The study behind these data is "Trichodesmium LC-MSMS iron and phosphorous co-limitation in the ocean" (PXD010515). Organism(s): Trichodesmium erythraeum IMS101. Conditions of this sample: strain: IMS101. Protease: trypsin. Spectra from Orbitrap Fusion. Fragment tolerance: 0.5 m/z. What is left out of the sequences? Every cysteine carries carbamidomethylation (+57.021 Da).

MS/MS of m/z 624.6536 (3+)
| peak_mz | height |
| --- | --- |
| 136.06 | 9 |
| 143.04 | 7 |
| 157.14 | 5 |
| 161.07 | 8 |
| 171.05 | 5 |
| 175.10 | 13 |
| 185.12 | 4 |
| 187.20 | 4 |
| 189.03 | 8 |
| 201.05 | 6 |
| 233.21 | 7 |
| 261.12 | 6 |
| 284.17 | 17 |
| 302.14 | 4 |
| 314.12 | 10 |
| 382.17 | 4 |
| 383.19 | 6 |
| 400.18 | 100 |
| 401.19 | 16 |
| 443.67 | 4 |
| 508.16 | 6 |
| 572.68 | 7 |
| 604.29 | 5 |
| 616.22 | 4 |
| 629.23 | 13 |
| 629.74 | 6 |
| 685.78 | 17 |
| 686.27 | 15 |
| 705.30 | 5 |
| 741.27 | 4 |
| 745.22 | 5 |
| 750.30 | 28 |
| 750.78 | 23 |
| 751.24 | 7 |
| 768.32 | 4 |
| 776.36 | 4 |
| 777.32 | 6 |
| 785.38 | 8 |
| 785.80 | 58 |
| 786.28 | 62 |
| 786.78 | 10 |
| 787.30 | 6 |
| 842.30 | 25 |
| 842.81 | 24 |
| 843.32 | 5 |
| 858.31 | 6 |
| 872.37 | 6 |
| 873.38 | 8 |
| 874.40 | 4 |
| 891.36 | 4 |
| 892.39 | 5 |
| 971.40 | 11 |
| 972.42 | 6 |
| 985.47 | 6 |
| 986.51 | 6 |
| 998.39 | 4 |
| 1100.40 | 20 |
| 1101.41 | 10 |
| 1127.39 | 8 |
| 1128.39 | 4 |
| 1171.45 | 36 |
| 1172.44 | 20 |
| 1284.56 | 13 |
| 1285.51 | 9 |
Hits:
#1 STIAELIEETNRDPQR - 99%
Mods: none
Chemical formula: C77H130N24O30
Precursor error: +0.3 ppm
Share of listed intensity explained: 45%
Protein: Cyanophycin synthetase (Tery_1965, Q113V7)
Residues: 334-349
Neutral mass: 1870.939 Da
Residues whose order the peaks leave open: S1-T2, T10-D13, P14-Q15
Annotation:
y1-H2O	157.14
a2	161.07
b2-H2O	171.05
y1	175.10
b2	189.03
b3-H2O	284.17
b3	302.14
y3-NH3	383.19
y3	400.18
y3 iso1	401.19
y7²⁺	443.67
y8²⁺	508.16
y9²⁺	572.68
y10²⁺	629.23
y11²⁺	685.78
y12²⁺	750.30
y6-NH3	768.32
y13²⁺	786.28
y14²⁺	842.30
b9	986.51